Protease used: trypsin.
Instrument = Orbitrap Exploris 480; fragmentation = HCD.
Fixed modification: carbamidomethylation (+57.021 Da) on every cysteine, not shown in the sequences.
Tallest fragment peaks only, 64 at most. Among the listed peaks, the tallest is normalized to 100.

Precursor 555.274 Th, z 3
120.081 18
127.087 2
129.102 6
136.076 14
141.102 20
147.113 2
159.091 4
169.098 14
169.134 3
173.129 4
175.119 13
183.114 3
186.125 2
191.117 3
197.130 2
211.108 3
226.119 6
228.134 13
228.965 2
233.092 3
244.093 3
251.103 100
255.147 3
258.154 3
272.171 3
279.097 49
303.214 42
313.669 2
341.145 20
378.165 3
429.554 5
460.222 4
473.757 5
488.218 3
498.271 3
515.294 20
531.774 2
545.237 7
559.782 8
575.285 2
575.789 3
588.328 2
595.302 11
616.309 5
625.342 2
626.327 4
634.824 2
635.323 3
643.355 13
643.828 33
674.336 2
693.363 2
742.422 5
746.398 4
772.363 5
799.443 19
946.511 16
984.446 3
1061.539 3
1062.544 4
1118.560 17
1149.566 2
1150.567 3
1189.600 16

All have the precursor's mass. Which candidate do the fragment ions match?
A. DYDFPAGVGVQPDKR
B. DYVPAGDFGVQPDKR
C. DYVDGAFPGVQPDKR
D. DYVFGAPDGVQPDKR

The answer is B.

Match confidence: 99%
Annotation: {"y1": 175.119, "y2": 303.214, "y4": 515.294, "y4 2+": 258.154, "y5": 643.355, "y6": 742.422, "y7": 799.443, "y8": 946.511, "y8 2+": 473.757, "y9": 1061.539, "y10": 1118.560, "y10 2+": 559.782, "y11": 1189.600, "y11 2+": 595.302, "y12 2+": 643.828, "y12 3+": 429.554, "y13 2+": 693.363, "b2": 279.097, "b3": 378.165, "y4-NH3": 498.271, "y5-H2O": 625.342, "y5-NH3": 626.327, "y5-NH3 2+": 313.669, "y12-H2O 2+": 634.824, "a2": 251.103, "int(PA-CO)": 141.102, "int(PA)": 169.098, "int(VP-CO)": 169.134, "int(VP)": 197.130, "int(QP)": 226.119, "int(VQ)": 228.134, "int(AGD)": 244.093, "int(QPD)": 341.145, "int(PAGDF)": 488.218, "int(PAGDFG)": 545.237, "imm F": 120.081, "imm Y": 136.076, "y12-H2O 2+ M+1": 635.323}